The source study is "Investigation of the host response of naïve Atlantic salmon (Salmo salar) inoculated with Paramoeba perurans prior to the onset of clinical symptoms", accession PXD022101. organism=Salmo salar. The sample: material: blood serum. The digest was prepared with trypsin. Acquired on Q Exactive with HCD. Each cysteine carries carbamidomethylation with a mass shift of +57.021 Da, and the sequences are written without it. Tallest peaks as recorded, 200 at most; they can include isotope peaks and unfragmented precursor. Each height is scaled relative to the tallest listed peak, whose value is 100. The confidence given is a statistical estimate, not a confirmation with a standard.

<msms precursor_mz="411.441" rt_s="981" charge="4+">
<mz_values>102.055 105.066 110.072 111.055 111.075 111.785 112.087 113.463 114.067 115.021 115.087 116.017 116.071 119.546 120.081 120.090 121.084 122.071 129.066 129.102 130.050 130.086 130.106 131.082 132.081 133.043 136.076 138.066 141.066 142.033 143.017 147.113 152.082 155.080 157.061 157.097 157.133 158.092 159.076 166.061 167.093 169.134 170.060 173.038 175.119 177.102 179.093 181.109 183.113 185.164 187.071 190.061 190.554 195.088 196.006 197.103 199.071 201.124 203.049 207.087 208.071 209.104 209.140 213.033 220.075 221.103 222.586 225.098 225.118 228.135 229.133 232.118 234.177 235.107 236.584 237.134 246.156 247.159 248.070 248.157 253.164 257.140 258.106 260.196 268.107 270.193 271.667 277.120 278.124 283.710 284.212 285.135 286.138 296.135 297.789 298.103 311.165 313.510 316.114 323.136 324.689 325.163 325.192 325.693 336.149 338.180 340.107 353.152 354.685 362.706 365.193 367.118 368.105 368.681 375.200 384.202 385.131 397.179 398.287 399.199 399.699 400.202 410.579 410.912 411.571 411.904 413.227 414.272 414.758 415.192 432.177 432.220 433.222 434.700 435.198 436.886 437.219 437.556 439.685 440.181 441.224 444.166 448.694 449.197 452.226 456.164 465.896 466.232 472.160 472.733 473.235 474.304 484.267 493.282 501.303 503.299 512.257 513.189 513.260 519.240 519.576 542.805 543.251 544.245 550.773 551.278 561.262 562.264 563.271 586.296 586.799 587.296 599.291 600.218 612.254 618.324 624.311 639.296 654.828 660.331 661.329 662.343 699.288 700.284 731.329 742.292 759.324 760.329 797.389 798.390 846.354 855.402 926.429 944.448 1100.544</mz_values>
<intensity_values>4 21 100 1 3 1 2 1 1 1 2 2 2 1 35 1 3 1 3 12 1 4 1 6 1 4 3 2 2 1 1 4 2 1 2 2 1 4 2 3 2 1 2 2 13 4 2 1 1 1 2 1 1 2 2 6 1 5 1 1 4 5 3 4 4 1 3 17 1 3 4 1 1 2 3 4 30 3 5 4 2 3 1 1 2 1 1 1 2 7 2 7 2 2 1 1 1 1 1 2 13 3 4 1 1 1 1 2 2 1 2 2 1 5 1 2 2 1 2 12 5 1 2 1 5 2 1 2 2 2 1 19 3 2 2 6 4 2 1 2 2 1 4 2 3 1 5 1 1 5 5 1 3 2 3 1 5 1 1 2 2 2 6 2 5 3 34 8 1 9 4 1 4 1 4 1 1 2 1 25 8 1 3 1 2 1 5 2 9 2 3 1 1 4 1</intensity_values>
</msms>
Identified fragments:
175.12  y1
246.16  y2
375.20  y3
432.22  y4
561.26  y5
660.33  y6
797.39  y7
399.20  y7++
472.73  y8++
1100.54  y10
550.77  y10++
586.30  y11++
654.83  y12++
436.89  y12+++
465.90  y13+++
519.24  y14+++
248.07  b2
472.16  b4
236.58  b4++
600.22  b6
699.29  b7
846.35  b8
158.09  y1-NH3
415.19  y4-NH3
543.25  y5-H2O
220.08  a2
444.17  a4
129.07  internal-AG
129.10  internal-GV-CO
157.10  internal-GV
159.08  internal-EG-CO
181.11  internal-HA-CO
187.07  internal-EG
197.10  internal-SH-CO
207.09  internal-SH-H2O
209.10  internal-HA
209.14  internal-HV-CO
225.10  internal-SH
228.14  internal-AGV
237.13  internal-HV
257.14  internal-FH-CO
258.11  internal-GEA
278.12  internal-SHA-H2O
285.14  internal-FH
286.14  internal-VEG
296.14  internal-SHA
298.10  internal-EGE-H2O
316.11  internal-EGE
365.19  internal-HAGV
367.12  internal-CSH-H2O
384.20  internal-VFH
385.13  internal-CSH
441.22  internal-GVFH
456.16  internal-CSHA
102.06  imm E
110.07  imm H
112.09  imm R-NH3
120.08  imm F
133.04  imm C(cam)
111.08  imm H iso1
121.08  imm F iso1
130.11  internal-GV-CO iso1
247.16  y2 iso1
399.70  y7++ iso1
400.20  y7++ iso2
433.22  y4 iso1
437.22  y12+++ iso1
437.56  y12+++ iso2
466.23  y13+++ iso1
473.24  y8++ iso1
519.58  y14+++ iso1
551.28  y10++ iso1
562.26  y5 iso1
563.27  y5 iso2
586.80  y11++ iso1
587.30  y11++ iso2
661.33  y6 iso1
798.39  y7 iso1
Potential peptides:
#1 SCSHAGVFHVEGEAR (99%)
Modifications: only the fixed ones
Elemental formula: C68H103N23O23S
Calculated mass: 1641.7318 Da
Matched intensity: 66%
Backbone bonds with an ion: 14 of 14
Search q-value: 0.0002
Species: Salmo salar
Measured neutral mass: 1641.735 Da